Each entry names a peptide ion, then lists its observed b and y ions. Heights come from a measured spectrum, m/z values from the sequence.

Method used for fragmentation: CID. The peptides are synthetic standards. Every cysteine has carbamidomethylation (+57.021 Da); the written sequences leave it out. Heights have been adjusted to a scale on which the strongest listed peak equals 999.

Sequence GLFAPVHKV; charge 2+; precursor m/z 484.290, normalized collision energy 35
171.113 60 b2+
246.181 140 y2+
290.184 190 y5++
318.181 430 b3+
325.703 30 y6++
361.703 150 b7++
383.240 120 y3+
389.218 190 b4+
399.237 829 y7++
425.750 40 b8++
455.779 20 y8++
579.361 999 y5+
585.340 40 b6+
650.398 480 y6+
722.398 170 b7+
797.467 340 y7+
850.493 20 b8+

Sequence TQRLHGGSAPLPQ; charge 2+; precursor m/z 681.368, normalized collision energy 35
244.129 430 y2+
357.213 20 y3+
386.215 30 b3+
454.266 190 y4+
499.299 70 b4+
503.265 70 b10++
525.303 50 y5+
559.807 390 b11++
566.815 20 y11++
608.333 240 b12++
636.358 220 b5+
693.379 40 b6+
726.378 80 y8+
750.401 30 b7+
837.433 60 b8+
863.437 70 y9+
908.470 529 b9+
976.521 30 y10+
1005.522 20 b10+
1118.607 999 b11+
1132.622 20 y11+

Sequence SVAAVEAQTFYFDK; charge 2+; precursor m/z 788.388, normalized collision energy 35
258.145 97 b3+
262.140 83 y2+
329.182 111 b4+
409.208 333 y3+
428.250 180 b5+
557.293 319 b6+
572.271 721 y4+
624.301 42 y10++
628.330 97 b7+
659.819 42 y11++
695.338 250 y12++
719.340 305 y5+
744.872 14 y13++
756.389 222 b8+
820.388 402 y6+
857.436 194 b9+
948.446 416 y7+
1004.505 208 b10+
1019.483 999 y8+
1148.526 930 y9+
1167.568 250 b11+
1247.594 305 y10+
1314.636 125 b12+
1318.631 97 y11+
1389.668 97 y12+
1429.663 97 b13+

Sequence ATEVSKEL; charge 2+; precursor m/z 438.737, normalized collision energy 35
132.102 120 y1+
173.092 310 b2+
261.145 120 y2+
302.135 180 b3+
352.695 170 y6++
373.190 350 b7++
389.239 180 y3+
401.203 370 b4+
403.219 160 y7++
476.271 669 y4+
488.235 120 b5+
575.340 589 y5+
616.330 200 b6+
704.383 999 y6+
745.373 649 b7+
805.430 20 y7+

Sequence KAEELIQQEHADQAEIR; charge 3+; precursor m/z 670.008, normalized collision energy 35
288.203 230 y2+
329.182 20 b3+
417.246 20 y3+
458.225 20 b4+
470.236 60 y8++
470.759 80 b8++
488.283 40 y4+
535.280 20 b9++
571.309 50 b5+
598.786 30 y10++
603.809 60 b10++
616.341 160 y5+
639.328 60 b11++
684.393 70 b6+
719.358 100 y12++
731.368 180 y6+
760.871 20 b13++
775.900 180 y13++
796.389 70 b14++
802.405 230 y7+
812.451 50 b7+
840.421 200 y14++
860.910 190 b15++
904.942 410 y15++
917.453 40 b16++
939.464 140 y8+
940.510 999 b8+
1068.507 50 y9+
1069.552 100 b9+
1196.565 30 y10+
1324.624 20 y11+
1392.675 10 b12+

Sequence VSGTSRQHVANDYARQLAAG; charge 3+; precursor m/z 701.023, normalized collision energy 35
427.217 333 b8++
476.752 444 b9++
512.270 305 b10++
569.292 166 b11++
615.357 139 y6+
626.805 361 b12++
686.394 166 y7+
708.337 28 b13++
716.369 55 b7+
743.855 83 b14++
821.906 83 b15++
835.430 55 y15++
849.458 250 y8+
853.427 222 b8+
878.945 55 y16++
885.935 277 b16++
929.469 55 y17++
942.477 582 b17++
952.496 28 b9+
957.980 305 y18++
964.485 194 y9+
977.996 999 b18++
1001.496 194 y19++
1078.528 222 y10+
1149.565 333 y11+
1248.633 55 y12+